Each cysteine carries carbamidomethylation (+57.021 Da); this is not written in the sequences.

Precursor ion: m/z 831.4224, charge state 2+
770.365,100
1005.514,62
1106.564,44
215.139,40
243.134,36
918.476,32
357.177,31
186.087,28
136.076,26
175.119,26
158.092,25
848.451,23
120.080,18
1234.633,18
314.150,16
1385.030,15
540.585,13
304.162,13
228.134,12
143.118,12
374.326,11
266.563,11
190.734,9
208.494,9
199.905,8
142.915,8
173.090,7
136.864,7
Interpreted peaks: 175.119: y1; 304.162: y2; 918.476: y8; 1005.514: y9; 1106.564: y10; 1234.633: y11; 243.134: b2; 357.177: b3; 158.092: y1-NH3; 215.139: a2; 186.087: internal-NA
Proposed peptide: IENAQTSASLETLER (confidence 99%)
Elemental formula: C68H116N20O28 | Error: +2.1 ppm | Explained intensity: 54% | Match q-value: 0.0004 | Source protein: Transcriptional regulator, XRE family with cupin sensor domain (Synpcc7942_2038, Q31LK1) | Protein positions: 57-71 | Precursor neutral mass: 1660.830 Da | Order taken from the database: I1-E2, A8-L13

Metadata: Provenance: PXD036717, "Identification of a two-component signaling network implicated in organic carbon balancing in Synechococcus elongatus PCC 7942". The sample material stems from Synechococcus elongatus PCC 7942 = FACHB-805. Conditions of this sample: strain: PCC 7942; material: cells; genotype: sucrose export strain (CscB-SPS); extract: streptavidin-enriched biotinylated proteins; comparison: CikB-APEX2 bait versus parent strain without fusion. Digestion was done with trypsin. Note that the instrument was Q Exactive. These are deconvoluted peaks, so an ion of higher charge, the precursor included, can appear at its 1+ m/z.